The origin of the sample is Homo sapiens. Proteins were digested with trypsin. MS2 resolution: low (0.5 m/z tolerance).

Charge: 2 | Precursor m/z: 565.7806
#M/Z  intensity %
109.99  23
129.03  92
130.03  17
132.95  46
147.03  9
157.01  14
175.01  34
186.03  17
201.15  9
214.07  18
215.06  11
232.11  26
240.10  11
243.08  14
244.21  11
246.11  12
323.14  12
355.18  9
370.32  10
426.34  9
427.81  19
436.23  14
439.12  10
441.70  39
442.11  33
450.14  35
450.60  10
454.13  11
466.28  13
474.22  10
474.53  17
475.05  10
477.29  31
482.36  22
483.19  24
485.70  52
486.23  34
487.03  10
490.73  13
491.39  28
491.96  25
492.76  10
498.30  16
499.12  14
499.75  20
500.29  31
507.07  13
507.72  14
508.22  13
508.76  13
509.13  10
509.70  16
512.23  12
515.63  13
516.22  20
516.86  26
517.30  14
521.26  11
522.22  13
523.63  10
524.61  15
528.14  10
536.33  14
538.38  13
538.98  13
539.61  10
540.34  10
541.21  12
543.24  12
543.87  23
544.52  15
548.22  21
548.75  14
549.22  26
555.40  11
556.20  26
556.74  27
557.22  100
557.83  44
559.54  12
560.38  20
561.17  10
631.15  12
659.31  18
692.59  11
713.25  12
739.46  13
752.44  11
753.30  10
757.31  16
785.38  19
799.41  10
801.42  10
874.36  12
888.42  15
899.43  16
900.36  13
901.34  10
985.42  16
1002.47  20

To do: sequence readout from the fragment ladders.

The precursor appears at m/z 565.7806 with charge 2+; its neutral mass is 1129.547 Da.

y series (read from the C-terminus; start 19.018, water plus a proton):
y1 132.95: +113.93 = N
y2 232.11: +99.16 = V
y4 477.29: +245.18 = maybe M + N; order not shown
y6 631.15: +153.86 = maybe G + P; order not shown
y8 888.42: +257.27 = maybe A + W, or C(+57.02) + P, or E + K/Q, or R + T; order not shown
y9 1002.47: +114.05 = N
The gap from the last y ion to the whole peptide (MH+) is 128.08, which corresponds to K/Q

b series, reading in from the N-terminus, initial value a proton (1.007):
b2 243.08: +242.07 = maybe E + L/I, or K/Q + N; order not shown
b4 500.29: +257.21 = maybe A + W, or C(+57.02) + P, or E + K/Q, or R + T; order not shown
b 785.38: +285.09 = maybe E + R, or V + W; order not shown
b 899.43: +114.05 = N
How far from the last b ion to MH+ minus water? 213.11 = maybe G + R, or N + V; order not shown

Across the two ladders, b 785.38 to the complement of y 477.29: 131.11 = M

Result: (K/Q)N<gap 257.21><gap 153.86>MNVN, incomplete where a mass is shown.

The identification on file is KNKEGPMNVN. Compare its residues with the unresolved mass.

KE accounts for the 257.21 gap (calc. 257.138).
GP accounts for the 153.86 gap (calc. 154.074).
Whole peptide: calculated 1129.555 Da, measured 1129.547.

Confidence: 90%
Peak labels: {"132.95": "y1", "214.07": "y2-H2O", "232.11": "y2", "243.08": "b2", "450.14": "b8++", "477.29": "y4", "483.19": "b4-NH3", "500.29": "b4", "556.74": "prec-H2O++", "631.15": "y6", "785.38": "b7", "888.42": "y8", "899.43": "b8", "1002.47": "y9"}